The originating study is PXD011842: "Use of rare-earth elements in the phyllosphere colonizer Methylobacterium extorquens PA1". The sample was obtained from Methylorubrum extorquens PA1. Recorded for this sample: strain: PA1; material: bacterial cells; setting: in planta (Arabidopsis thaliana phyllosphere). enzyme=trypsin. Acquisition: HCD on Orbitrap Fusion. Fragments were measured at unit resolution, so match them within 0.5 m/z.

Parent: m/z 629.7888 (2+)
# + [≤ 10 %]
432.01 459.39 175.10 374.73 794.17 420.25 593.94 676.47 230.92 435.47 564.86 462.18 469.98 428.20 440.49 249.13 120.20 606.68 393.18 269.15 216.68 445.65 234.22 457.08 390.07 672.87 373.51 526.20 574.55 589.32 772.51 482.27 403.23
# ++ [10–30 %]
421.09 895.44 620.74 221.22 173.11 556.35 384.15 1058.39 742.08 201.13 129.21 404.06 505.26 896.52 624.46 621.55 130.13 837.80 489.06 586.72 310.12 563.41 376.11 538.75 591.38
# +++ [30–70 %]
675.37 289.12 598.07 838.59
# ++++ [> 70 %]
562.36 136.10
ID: AEYGYIGTDNR (high, 99%)
Chemical formula: C54H79N15O20
Calculated mass: 1257.5626 Da
Precursor error: +0.4 ppm
Matched intensity: 53%
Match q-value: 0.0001
Source protein: Porin (KEC54_17605, A0A1P8QSD2)
Residues: 65-75
Observed mass: 1257.563 Da
Order not shown by the fragments: A1-E2
Matched peaks: 136.10: Imm-Y, 173.11: a2, 175.10: y1, 201.13: b2, 289.12: y2, 393.18: a4, 403.23: b4-H2O, 404.06: y3, 421.09: b4, 505.26: y4, 562.36: y5, 563.41: y5 iso1, 620.74: precursor-H2O 2+, 675.37: y6, 676.47: y6 iso1, 838.59: y7, 895.44: y8, 896.52: y8 iso1, 1058.39: y9